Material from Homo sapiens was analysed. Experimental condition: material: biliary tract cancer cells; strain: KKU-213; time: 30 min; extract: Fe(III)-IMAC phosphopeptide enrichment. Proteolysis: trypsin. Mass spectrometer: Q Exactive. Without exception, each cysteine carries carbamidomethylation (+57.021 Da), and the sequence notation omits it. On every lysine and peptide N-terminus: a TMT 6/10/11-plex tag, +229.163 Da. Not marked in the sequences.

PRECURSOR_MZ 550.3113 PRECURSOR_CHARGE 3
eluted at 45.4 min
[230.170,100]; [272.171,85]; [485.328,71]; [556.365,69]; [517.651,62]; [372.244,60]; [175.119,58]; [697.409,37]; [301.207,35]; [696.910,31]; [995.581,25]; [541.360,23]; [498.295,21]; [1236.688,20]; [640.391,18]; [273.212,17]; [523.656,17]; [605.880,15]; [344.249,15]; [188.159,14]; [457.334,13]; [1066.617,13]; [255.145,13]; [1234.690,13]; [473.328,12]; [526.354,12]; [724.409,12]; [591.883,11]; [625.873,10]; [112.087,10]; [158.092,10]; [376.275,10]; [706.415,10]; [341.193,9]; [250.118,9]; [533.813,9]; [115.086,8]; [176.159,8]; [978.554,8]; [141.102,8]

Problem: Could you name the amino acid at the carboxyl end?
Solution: R = arginine.

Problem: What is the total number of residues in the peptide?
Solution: 11 residues.

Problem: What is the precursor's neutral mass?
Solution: With 1.00728 as the proton mass, (m/z − 1.00728) × 3 = 1647.912 Da.

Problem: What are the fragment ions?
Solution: y1 +R 175.12, y2 +P 272.17, b1 +A 301.21, b2 +A 372.24, b3 +L 485.33, b4 +A 556.37, b7(2+) +PAK 541.36, b8(2+) +E 605.88, y1-17 158.09, y2-17 255.15, y3-98 341.19, y7-98 995.58, y7-98(2+) 498.30, y8-98 1066.62, y8-98(2+) 533.81, y10-98(2+) 625.87, b9-98(2+) 640.39, a1 273.21, a2 344.25, a3 457.33, precursor-98(3+) 517.65, PAK internal 526.35, immonium R-17 112.09, intact tag 230.17

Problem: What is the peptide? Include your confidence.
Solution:
1. AALAPAKES(+79.97)PR	secure, 99%

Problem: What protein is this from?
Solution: Treacle protein (TCOF1, Q13428), residues 898 to 908.